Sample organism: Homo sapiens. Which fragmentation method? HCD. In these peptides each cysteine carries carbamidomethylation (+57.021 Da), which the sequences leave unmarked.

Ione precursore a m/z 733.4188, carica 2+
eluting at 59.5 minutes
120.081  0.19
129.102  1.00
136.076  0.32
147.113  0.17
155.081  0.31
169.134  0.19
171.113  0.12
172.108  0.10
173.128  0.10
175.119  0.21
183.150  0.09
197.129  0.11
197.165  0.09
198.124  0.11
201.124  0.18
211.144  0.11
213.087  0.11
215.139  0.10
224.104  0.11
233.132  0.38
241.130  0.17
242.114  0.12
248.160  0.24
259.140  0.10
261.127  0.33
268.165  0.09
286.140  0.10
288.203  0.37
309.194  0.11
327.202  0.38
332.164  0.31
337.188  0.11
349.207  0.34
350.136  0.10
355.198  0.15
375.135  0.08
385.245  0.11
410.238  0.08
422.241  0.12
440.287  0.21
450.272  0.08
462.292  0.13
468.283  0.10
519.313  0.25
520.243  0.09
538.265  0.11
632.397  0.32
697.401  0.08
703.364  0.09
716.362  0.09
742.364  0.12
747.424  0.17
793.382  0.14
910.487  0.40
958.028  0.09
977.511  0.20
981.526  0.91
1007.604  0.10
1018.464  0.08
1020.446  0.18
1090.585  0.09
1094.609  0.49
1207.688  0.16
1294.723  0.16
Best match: [+43.0058]-KSLLAYDLGLTTK, 99%
Formula: C66H112N16O21 | Theoretical neutral mass: 1464.8188 Da | Error: +2.9 ppm | Matched intensity: 49% | Bond coverage: 12 of 12 | Protein match: Myeloid cell nuclear differentiation antigen (MNDA, P41218) | Location: 26-38 | Neutral mass: 1464.823 Da | Order not fixed by the main ion series: none
Peak identities:
129.102  y1-H2O+
136.076  imm(Y)
147.113  y1+
172.108  b1+
241.130  b2-H2O+
242.114  b2-NH3+
248.160  y2+
259.140  b2+
286.140  int. DLG
349.207  y3+
350.136  int. AYD
355.198  b3-NH3+
385.245  int. SLLA
462.292  y4+
468.283  b4-NH3+
519.313  y5+
632.397  y6+
747.424  y7+
910.487  y8+
981.526  y9+
1094.609  y10+
1207.688  y11+
1294.723  y12+